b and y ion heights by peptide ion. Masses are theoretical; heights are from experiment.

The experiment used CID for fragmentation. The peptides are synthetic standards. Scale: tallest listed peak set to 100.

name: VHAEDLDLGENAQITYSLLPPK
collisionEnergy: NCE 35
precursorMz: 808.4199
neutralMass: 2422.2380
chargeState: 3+
mz: [244.166, 341.218, 454.302, 597.275, 632.794, 654.419, 696.823, 753.365, 765.912, 780.352, 817.482, 885.421, 893.436, 918.529, 928.937, 985.479, 1031.614, 1042.021, 1079.500, 1090.547, 1159.672]
rel: [2, 31, 3, 1, 4, 3, 3, 7, 1, 5, 2, 3, 2, 8, 3, 12, 5, 100, 1, 2, 3]
label: ["y2+", "y3+", "y4+", "b11++", "b12++", "y6+", "b13++", "b14++", "y14++", "b7+", "y7+", "b16++", "b8+", "y8+", "b17++", "b18++", "y9+", "b19++", "b10+", "b20++", "y10+"]

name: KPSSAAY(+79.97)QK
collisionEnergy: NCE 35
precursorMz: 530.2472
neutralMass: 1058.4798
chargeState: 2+
mz: [226.155, 271.650, 275.171, 295.123, 313.187, 330.641, 374.157, 393.165, 400.219, 417.673, 457.194, 466.200, 471.256, 518.201, 542.293, 589.238, 660.275, 747.307, 785.323, 834.339, 913.382, 931.392]
rel: [46, 2, 6, 12, 3, 3, 3, 5, 7, 5, 8, 22, 9, 100, 12, 20, 9, 32, 3, 54, 7, 31]
label: ["b2+", "b6++", "y2+", "y4++", "b3+", "y5++", "y6++", "b7++", "b4+", "y7++", "b8++", "y8++", "b5+", "y3+", "b6+", "y4+", "y5+", "y6+", "b7+", "y7+", "b8+", "y8+"]

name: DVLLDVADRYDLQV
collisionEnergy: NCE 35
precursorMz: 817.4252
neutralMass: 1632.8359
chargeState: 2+
mz: [246.145, 328.187, 359.229, 441.271, 474.256, 556.298, 580.801, 637.319, 638.314, 653.836, 655.366, 694.856, 710.378, 726.403, 758.886, 759.912, 793.420, 841.430, 908.447, 979.484, 997.531, 1078.553, 1160.595, 1193.580, 1275.622, 1306.664, 1388.706]
rel: [5, 5, 5, 4, 4, 3, 2, 8, 25, 1, 9, 54, 4, 8, 100, 29, 4, 3, 8, 7, 22, 3, 22, 5, 34, 2, 36]
label: ["y2+", "b3+", "y3+", "b4+", "y4+", "b5+", "b10++", "y5+", "b11++", "y11++", "b6+", "b12++", "y12++", "b7+", "b13++", "y13++", "y6+", "b8+", "y7+", "y8+", "b9+", "y9+", "b10+", "y10+", "b11+", "y11+", "b12+"]

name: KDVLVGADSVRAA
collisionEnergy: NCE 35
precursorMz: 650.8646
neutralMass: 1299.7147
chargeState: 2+
mz: [244.129, 317.193, 343.198, 416.262, 456.282, 503.294, 555.350, 570.822, 586.817, 606.341, 612.372, 618.321, 683.409, 689.358, 746.379, 798.436, 845.448, 885.468, 958.532, 984.536, 1057.600, 1172.627]
rel: [9, 2, 12, 2, 12, 23, 33, 10, 2, 21, 5, 12, 5, 12, 100, 14, 47, 1, 20, 2, 13, 17]
label: ["b2+", "y3+", "b3+", "y4+", "b4+", "y5+", "b5+", "b11++", "y12++", "b12++", "b6+", "y6+", "b7+", "y7+", "y8+", "b8+", "y9+", "b9+", "y10+", "b10+", "y11+", "y12+"]

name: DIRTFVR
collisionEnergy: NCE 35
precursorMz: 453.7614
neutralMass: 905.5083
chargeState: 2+
mz: [175.119, 339.706, 396.248, 522.303, 633.336, 732.404]
rel: [4, 3, 100, 4, 1, 4]
label: ["y1+", "y5++", "y6++", "y4+", "b5+", "b6+"]

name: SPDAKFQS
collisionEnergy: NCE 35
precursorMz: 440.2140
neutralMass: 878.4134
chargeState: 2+
mz: [185.092, 234.108, 300.119, 323.663, 348.172, 371.156, 381.177, 387.693, 396.698, 499.251, 509.272, 580.309, 646.320, 695.336, 774.378, 792.389]
rel: [22, 2, 15, 2, 3, 13, 5, 41, 100, 5, 17, 20, 4, 60, 18, 2]
label: ["b2+", "y2+", "b3+", "b6++", "y6++", "b4+", "y3+", "b7++", "y7++", "b5+", "y4+", "y5+", "b6+", "y6+", "b7+", "y7+"]

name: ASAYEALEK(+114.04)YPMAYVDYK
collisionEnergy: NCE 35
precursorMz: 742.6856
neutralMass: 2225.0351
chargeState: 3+
mz: [310.176, 393.177, 425.203, 445.210, 493.736, 522.219, 524.271, 539.264, 575.268, 593.257, 620.796, 669.322, 687.335, 696.337, 706.341, 734.842, 758.372, 760.858, 770.361, 817.400, 835.383, 851.893, 852.919, 889.412, 901.427, 917.440, 958.940, 986.465, 998.972, 1034.490, 1040.472, 1077.521, 1149.529, 1240.584]
rel: [16, 3, 4, 1, 67, 7, 6, 9, 53, 8, 17, 5, 18, 23, 17, 5, 19, 13, 6, 14, 17, 3, 14, 15, 3, 25, 4, 100, 26, 27, 1, 28, 8, 32]
label: ["y2+", "b4+", "y3+", "y7++", "y8++", "b5+", "y4+", "b9++", "y9++", "b6+", "b10++", "b11++", "y5+", "y10++", "b7+", "b12++", "y6+", "y11++", "b13++", "y12++", "b8+", "b14++", "y13++", "y7+", "b15++", "y14++", "b16++", "y8+", "y15++", "y16++", "b17++", "b9+", "y9+", "b10+"]

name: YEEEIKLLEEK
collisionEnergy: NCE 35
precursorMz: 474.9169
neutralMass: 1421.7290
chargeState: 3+
mz: [147.113, 203.103, 259.645, 276.155, 293.113, 316.187, 380.234, 396.692, 405.198, 422.156, 436.776, 453.234, 501.298, 509.776, 518.282, 551.198, 565.819, 574.298, 630.340, 631.366, 638.819, 664.282, 759.461, 792.377, 872.545, 905.461, 1018.546]
rel: [4, 1, 6, 21, 30, 2, 5, 1, 6, 4, 59, 3, 6, 3, 9, 14, 100, 6, 85, 26, 2, 9, 2, 1, 2, 2, 2]
label: ["y1+", "y3++", "y4++", "y2+", "b2+", "y5++", "y6++", "b6++", "y3+", "b3+", "y7++", "b7++", "y8++", "b8++", "y4+", "b4+", "y9++", "b9++", "y10++", "y5+", "b10++", "b5+", "y6+", "b6+", "y7+", "b7+", "b8+"]

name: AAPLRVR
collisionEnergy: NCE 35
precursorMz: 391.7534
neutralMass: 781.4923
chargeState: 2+
mz: [143.081, 175.119, 274.187, 320.716, 356.235, 430.288, 509.319, 543.373, 608.388, 640.425]
rel: [3, 13, 3, 100, 9, 2, 7, 2, 7, 8]
label: ["b2+", "y1+", "y2+", "y5++", "y6++", "y3+", "b5+", "y4+", "b6+", "y5+"]

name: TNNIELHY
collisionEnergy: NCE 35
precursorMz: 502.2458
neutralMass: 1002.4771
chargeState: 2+
mz: [182.081, 216.098, 281.137, 319.140, 330.141, 337.679, 394.701, 411.709, 432.224, 443.225, 451.722, 561.267, 572.267, 674.351, 685.352, 788.394, 822.410, 902.437]
rel: [94, 53, 12, 22, 24, 4, 14, 29, 31, 45, 33, 100, 10, 39, 6, 98, 18, 14]
label: ["y1+", "b2+", "y4++", "y2+", "b3+", "y5++", "y6++", "b7++", "y3+", "b4+", "y7++", "y4+", "b5+", "y5+", "b6+", "y6+", "b7+", "y7+"]

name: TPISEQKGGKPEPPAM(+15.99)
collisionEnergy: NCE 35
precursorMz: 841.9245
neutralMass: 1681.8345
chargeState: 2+
mz: [334.143, 431.196, 528.266, 578.295, 656.325, 657.291, 675.357, 686.332, 723.883, 742.874, 759.402, 784.420, 785.386, 791.401, 898.463, 899.429, 1026.558, 1027.524, 1155.583, 1252.653, 1284.625, 1349.706, 1371.657]
rel: [8, 85, 5, 3, 13, 28, 3, 26, 5, 13, 41, 26, 13, 8, 8, 51, 38, 31, 8, 100, 5, 5, 8]
label: ["y3+", "y4+", "b5+", "y11++", "b6+", "y6+", "b13++", "y13++", "b14++", "y14++", "b15++", "b7+", "y7+", "y15++", "b9+", "y9+", "b10+", "y10+", "y11+", "b12+", "y12+", "b13+", "y13+"]

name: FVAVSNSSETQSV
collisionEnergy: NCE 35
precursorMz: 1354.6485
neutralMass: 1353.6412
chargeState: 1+
mz: [504.282, 618.325, 650.299, 705.357, 737.331, 792.389, 851.374, 921.431, 938.406, 1022.479, 1037.475, 1108.512, 1150.537, 1237.570]
rel: [3, 2, 2, 17, 4, 5, 10, 36, 32, 27, 25, 25, 100, 75]
label: ["b5+", "b6+", "y6+", "b7+", "y7+", "b8+", "y8+", "b9+", "y9+", "b10+", "y10+", "y11+", "b11+", "b12+"]